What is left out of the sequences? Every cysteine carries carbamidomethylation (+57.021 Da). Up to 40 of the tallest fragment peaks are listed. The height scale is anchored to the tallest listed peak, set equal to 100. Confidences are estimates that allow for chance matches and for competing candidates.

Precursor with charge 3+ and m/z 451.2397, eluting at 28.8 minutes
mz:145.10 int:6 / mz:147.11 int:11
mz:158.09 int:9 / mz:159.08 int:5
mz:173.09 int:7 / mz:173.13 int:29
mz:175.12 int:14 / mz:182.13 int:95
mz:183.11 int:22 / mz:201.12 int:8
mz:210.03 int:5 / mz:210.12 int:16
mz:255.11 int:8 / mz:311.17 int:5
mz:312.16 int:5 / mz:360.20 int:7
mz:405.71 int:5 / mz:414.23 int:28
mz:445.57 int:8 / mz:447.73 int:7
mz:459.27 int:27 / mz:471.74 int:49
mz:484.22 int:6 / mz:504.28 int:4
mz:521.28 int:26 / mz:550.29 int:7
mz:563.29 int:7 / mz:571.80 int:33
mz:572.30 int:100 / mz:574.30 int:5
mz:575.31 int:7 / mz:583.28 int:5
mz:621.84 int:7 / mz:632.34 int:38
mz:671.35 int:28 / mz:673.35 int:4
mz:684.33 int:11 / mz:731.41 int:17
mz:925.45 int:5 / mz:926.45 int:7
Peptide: unidentified

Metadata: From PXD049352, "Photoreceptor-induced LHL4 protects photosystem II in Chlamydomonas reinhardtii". organism=Chlamydomonas reinhardtii. Proteolysis was carried out with trypsin. MS/MS acquired on Orbitrap Exploris 480.